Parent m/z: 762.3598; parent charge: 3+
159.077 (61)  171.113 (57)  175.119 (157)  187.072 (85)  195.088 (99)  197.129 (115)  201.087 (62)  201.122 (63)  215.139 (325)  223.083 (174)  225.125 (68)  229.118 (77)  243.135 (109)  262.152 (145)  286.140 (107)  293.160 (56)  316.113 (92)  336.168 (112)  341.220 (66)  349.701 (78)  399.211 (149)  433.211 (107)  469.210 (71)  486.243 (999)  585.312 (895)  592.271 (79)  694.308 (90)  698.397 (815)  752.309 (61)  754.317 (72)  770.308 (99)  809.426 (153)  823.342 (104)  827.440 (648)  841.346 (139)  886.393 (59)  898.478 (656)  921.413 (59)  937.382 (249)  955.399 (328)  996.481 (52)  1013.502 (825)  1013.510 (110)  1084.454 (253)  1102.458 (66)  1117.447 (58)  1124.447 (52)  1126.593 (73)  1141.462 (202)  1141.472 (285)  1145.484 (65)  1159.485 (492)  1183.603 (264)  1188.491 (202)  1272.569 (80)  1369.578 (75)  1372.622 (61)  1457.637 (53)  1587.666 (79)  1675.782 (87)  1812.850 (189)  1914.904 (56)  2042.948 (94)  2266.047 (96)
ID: EIETHC(cam)ANFGLDAELVSHSR [near certain]
PTMs: carbamidomethylation on C6
Monoisotopic mass: 2284.0542 Da
Precursor error: +1.5 ppm
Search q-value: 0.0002
Precursor neutral mass: 2284.058 Da
Order not shown by the fragments: E1-I2, E3-T4
Interpreted peaks:
y1+: 175.119
y2+: 262.152
y3+: 399.211
y4+: 486.243
y5+: 585.312
y5++: 293.160
y6+: 698.397
y6++: 349.701
y7+: 827.440
y8+: 898.478
y9+: 1013.502
y10+: 1126.593
y11+: 1183.603
y15+: 1675.782
y16+: 1812.850
y18+: 2042.948
b2+: 243.135
b6+: 770.308
b7+: 841.346
b8+: 955.399
b9+: 1102.458
b10+: 1159.485
b11+: 1272.569
b12++: 694.308
b14+: 1587.666
y4-NH3+: 469.210
y7-H2O+: 809.426
y9-NH3+: 996.481
b2-H2O+: 225.125
b5-H2O+: 592.271
b6-H2O+: 752.309
b7-H2O+: 823.342
b8-H2O+: 937.382
b9-H2O+: 1084.454
b10-H2O+: 1141.472
b12-H2O+: 1369.578
a2+: 215.139
internal DA-CO: 159.077
internal GL: 171.113
internal DA: 187.072
internal AE: 201.087
internal LD-CO: 201.122
internal LD: 229.118
internal GLD: 286.140
internal DAE: 316.113
internal FGLD: 433.211

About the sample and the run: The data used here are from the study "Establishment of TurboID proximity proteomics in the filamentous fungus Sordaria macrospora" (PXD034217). Organism of origin: Sordaria macrospora. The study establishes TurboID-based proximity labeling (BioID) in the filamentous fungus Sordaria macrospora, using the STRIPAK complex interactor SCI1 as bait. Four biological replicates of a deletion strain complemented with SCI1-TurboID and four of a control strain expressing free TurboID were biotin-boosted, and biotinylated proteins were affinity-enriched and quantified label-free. Experimental condition: material: mycelium; medium: Sordaria Westergaard's medium with 50 nM biotin and 40 mg/L arginine; time: 4 days growth; treatment: biotin boost 10 µM, 30 min; extract: biotin affinity purification (Strep-Tactin). Digestion protease: trypsin. Instrument of acquisition: Q Exactive HF. Fragment m/z values are singly charged equivalents where a charge could be assigned, and as recorded otherwise.